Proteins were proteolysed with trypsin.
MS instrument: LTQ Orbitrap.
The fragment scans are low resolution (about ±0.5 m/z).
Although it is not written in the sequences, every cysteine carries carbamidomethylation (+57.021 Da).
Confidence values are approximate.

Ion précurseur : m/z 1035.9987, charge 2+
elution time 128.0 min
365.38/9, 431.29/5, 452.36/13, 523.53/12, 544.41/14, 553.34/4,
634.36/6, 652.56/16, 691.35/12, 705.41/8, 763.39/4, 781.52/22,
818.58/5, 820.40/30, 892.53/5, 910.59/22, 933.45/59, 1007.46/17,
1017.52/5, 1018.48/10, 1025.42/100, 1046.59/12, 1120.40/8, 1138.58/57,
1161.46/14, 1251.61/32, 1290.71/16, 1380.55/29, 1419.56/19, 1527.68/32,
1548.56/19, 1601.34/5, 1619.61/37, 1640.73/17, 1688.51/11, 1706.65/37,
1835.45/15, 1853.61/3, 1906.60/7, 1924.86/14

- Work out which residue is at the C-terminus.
  K, lysine.

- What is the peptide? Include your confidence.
  DPAFLFEILDEEEASFAK
Match confidence: confident

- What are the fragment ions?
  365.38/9 y3, 431.29/5 b4, 452.36/13 y4, 523.53/12 y5, 544.41/14 b5, 553.34/4 ?,
634.36/6 y6-H2O, 652.56/16 y6, 691.35/12 b6, 705.41/8 ?, 763.39/4 y7-H2O, 781.52/22 y7,
818.58/5 ?, 820.40/30 b7, 892.53/5 y8-H2O, 910.59/22 y8, 933.45/59 b8, 1007.46/17 y9-H2O,
1017.52/5 ?, 1018.48/10 a9, 1025.42/100 y9, 1046.59/12 b9, 1120.40/8 y10-H2O, 1138.58/57 y10,
1161.46/14 b10, 1251.61/32 y11, 1290.71/16 b11, 1380.55/29 y12, 1419.56/19 b12, 1527.68/32 y13,
1548.56/19 b13, 1601.34/5 ?, 1619.61/37 b14, 1640.73/17 y14, 1688.51/11 ?, 1706.65/37 b15,
1835.45/15 ?, 1853.61/3 b16, 1906.60/7 ?, 1924.86/14 b17

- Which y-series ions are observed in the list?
  y3, y4, y5, y6, y7, y8, y9, y10, y11, y12, y13 and y14.

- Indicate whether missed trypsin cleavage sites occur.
  Count: 0.

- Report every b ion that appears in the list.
  b4, b5, b6, b7, b8, b9, b10, b11, b12, b13, b14, b15, b16 and b17.